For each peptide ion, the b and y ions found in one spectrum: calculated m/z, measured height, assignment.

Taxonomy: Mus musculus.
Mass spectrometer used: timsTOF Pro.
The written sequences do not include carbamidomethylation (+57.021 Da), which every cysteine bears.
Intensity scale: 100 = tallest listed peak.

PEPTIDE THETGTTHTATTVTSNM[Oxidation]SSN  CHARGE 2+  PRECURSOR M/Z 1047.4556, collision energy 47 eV
368.156 50 b3
454.160 100 y4
469.204 86 b4
568.203 56 y5
655.235 22 y6
756.283 78 y7
855.351 65 y8
865.380 35 b8
956.399 67 y9
1037.465 66 b10

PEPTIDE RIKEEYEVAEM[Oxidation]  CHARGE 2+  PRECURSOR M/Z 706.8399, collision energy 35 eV
295.096 43 y2
366.133 40 y3
398.287 49 b3
465.201 22 y4
656.373 100 b5
757.307 40 y6
886.350 30 y7
948.479 50 b7
1047.547 57 b8

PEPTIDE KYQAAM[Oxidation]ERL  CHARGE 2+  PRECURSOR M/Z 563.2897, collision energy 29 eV
417.246 14 y3
420.224 40 b3
491.261 9 b4
562.298 10 b5
564.281 100 y4
635.318 27 y5
706.355 48 y6
709.334 8 b6
834.414 69 y7
838.376 5 b7
997.477 45 y8